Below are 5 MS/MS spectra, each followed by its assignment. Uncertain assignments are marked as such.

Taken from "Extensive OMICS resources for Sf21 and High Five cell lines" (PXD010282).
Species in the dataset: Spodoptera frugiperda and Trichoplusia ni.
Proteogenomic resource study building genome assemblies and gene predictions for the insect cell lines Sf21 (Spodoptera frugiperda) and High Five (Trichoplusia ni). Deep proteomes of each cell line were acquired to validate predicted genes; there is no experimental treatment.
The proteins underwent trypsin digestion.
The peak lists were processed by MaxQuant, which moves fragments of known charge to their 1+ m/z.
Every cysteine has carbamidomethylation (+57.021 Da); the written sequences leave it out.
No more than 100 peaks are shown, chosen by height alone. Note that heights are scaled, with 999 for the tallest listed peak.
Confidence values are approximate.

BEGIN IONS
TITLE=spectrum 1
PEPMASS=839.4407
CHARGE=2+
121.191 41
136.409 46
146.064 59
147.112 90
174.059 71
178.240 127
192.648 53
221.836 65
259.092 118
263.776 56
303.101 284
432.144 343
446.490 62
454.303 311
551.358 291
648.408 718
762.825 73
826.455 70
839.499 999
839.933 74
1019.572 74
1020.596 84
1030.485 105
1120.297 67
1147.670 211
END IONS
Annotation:
a1: 146.064
y1: 147.112
b1: 174.059
internal EE: 259.092
b2: 303.101
b3: 432.144
y4: 454.303
y5: 551.358
y6: 648.408
y9: 1019.572
b8: 1030.485
y10: 1147.670
Likeliest peptide: [Acetyl]-MEEVKEELPPPPIK, probability 99%

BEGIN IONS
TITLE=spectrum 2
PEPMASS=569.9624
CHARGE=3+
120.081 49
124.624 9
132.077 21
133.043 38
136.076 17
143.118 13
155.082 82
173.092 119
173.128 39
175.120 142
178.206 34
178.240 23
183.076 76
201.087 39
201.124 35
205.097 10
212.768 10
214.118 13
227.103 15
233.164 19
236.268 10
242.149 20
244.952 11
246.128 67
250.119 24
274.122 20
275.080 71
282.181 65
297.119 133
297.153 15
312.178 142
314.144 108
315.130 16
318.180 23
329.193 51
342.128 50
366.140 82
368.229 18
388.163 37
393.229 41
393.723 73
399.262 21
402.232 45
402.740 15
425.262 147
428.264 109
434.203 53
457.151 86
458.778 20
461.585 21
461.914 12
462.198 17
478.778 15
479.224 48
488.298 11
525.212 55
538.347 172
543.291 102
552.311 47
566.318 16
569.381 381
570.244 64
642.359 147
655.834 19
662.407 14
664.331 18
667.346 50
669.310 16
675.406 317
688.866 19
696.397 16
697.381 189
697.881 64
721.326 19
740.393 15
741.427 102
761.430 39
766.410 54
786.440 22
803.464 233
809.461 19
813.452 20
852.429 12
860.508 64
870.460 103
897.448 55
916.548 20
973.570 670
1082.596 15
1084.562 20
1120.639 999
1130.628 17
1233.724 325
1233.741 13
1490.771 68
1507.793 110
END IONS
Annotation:
F immonium: 120.081
C(cam) immonium: 133.043
a2: 173.092
y1: 175.120
b2-H2O: 183.076
b2: 201.087
internal FG: 205.097
internal IQ: 242.149
internal CL-CO: 246.128
internal CL: 274.122
internal NC: 275.080
b3-H2O: 297.119
y2: 312.178
b3: 315.130
internal LFG: 318.180
internal NCL: 388.163
y6-NH3^2+: 393.723
y6^2+: 402.232
y3: 425.262
b4-H2O: 457.151
y7^2+: 458.778
y8-NH3^2+: 478.778
y4: 538.347
y9-NH3^2+: 552.311
y5: 675.406
y11-NH3^2+: 688.866
y11^2+: 697.381
y11^2+ isotope: 697.881
y6-NH3: 786.440
y6: 803.464
y7: 916.548
y8: 973.570
y9: 1120.639
y10: 1233.724
y12-NH3: 1490.771
y12: 1507.793
Likeliest peptide: EANCLFGIQHLIHR, probability 99%

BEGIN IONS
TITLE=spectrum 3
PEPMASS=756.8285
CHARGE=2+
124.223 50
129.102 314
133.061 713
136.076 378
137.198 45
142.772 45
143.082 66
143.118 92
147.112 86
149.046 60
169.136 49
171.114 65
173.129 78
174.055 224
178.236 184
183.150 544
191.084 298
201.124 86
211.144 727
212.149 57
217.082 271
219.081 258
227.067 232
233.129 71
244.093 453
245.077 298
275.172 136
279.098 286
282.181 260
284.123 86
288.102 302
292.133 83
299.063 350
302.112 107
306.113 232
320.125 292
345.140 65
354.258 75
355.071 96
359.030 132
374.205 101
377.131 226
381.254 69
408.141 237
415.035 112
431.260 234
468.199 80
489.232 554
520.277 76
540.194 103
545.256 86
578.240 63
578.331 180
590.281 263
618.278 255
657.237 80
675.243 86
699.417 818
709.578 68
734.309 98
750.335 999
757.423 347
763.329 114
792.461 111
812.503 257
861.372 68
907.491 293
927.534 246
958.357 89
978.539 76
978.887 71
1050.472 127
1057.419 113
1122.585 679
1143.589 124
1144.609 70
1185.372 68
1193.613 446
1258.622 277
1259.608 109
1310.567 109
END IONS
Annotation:
y1: 133.061
Y immonium: 136.076
a2: 191.084
b2: 219.081
y2-H2O: 244.093
y2-NH3: 245.077
b3-H2O: 288.102
b3: 306.113
internal GDAT: 345.140
internal PLY: 374.205
y3: 377.131
internal YDE: 408.141
internal PLYD: 489.232
y4: 540.194
internal PLYDE: 618.278
y6: 750.335
b8: 763.329
Likeliest peptide: SMSLGDATPLYDEN, probability 90%

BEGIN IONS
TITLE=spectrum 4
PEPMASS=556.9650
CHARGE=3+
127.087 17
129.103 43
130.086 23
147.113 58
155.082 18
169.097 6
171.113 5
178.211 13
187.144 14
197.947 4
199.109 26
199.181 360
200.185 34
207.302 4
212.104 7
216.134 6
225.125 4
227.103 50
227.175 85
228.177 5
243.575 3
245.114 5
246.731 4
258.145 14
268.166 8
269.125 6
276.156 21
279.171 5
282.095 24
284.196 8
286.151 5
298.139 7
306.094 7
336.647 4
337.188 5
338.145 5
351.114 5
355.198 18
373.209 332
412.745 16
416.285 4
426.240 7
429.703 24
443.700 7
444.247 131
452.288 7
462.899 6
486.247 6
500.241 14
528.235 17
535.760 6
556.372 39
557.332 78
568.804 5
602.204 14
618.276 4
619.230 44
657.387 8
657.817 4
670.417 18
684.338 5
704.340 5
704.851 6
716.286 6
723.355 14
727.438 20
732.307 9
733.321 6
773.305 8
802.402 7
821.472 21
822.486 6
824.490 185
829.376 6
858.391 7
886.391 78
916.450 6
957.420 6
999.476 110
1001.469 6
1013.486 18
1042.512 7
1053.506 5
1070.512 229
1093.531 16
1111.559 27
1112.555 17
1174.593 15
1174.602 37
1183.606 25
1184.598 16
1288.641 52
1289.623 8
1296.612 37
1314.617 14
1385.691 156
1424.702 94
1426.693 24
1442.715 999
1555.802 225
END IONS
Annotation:
y1-H2O: 129.103
y1-NH3: 130.086
y1: 147.113
a2: 187.144
y10^2+: 535.760
b7: 670.417
y9: 999.476
y10: 1070.512
y11: 1183.606
y15: 1555.802
Likeliest peptide: LTITGLASTPVDHDTK, probability 85%; or LITTGLASTPVDHDTK, probability 5%
These differ by one swap of neighbours.

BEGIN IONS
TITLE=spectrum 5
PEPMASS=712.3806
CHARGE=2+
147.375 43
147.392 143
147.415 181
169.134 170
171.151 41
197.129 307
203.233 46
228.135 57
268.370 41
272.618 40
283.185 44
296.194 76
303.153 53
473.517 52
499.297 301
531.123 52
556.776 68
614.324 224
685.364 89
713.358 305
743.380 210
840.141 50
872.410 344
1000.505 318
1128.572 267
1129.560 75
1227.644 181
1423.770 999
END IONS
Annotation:
a2: 169.134
b2: 197.129
internal AGV: 228.135
b3: 296.194
y12^2+: 614.324
y11: 1128.572
y12: 1227.644
p: 1423.770
Likeliest peptide: VPVPAGVEDGQTVR, probability 60%